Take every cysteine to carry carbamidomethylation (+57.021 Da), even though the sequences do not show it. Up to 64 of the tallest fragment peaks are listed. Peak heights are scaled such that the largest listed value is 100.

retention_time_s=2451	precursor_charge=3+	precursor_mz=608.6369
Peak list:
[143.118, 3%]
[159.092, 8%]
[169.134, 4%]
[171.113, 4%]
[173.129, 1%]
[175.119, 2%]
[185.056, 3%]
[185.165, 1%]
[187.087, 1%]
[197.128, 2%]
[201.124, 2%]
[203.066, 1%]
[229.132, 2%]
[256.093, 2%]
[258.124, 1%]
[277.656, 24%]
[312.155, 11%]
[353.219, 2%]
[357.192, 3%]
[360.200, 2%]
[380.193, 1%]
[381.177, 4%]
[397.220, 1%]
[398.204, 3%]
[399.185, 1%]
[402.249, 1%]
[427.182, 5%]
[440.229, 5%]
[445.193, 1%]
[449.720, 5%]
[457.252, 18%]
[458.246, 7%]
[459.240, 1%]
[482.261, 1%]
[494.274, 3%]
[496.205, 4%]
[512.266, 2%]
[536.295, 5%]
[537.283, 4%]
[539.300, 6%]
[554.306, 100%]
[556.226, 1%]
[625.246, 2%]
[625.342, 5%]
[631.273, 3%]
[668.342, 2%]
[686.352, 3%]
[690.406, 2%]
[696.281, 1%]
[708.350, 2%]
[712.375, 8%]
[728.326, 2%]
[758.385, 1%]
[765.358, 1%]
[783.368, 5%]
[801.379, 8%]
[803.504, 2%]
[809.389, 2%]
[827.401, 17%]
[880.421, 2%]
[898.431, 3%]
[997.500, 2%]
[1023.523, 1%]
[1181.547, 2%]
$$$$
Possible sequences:
1. VAWTVEDPVDSAPPGQR (99%)
Modifications: none | Elemental formula: C80H122N22O27 | Error: +2.1 ppm | Share of listed intensity explained: 82% | Bonds covered: 12 of 16 | Protein's organism: Homo sapiens | Stretches of unproven order: V1-A2, T4-E6, G15-Q16
Peak identities: 175.12 is y1 | 360.20 is y3 | 457.25 is y4 | 229.13 is y4++ | 554.31 is y5 | 277.66 is y5++ | 625.34 is y6 | 712.38 is y7 | 827.40 is y8 | 1023.52 is y10 | 512.27 is y10++ | 171.11 is b2 | 357.19 is b3 | 686.35 is b6 | 801.38 is b7 | 898.43 is b8 | 997.50 is b9 | 537.28 is y5-NH3 | 809.39 is y8-H2O | 440.23 is b4-H2O | 539.30 is b5-H2O | 668.34 is b6-H2O | 783.37 is b7-H2O | 880.42 is b8-H2O | 1181.55 is b11-H2O | 143.12 is a2 | 169.13 is internal-PV-CO | 173.13 is internal-TV-CO | 185.06 is internal-DS-H2O | 197.13 is internal-PV | 201.12 is internal-TV | 203.07 is internal-DS | 258.12 is internal-AW | 312.16 is internal-DPV | 380.19 is internal-PPGQ | 399.19 is internal-PVDS | 427.18 is internal-DPVD | 445.19 is internal-TVED | 159.09 is imm(W)

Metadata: The sample derives from Homo sapiens. Fragmentation used: HCD.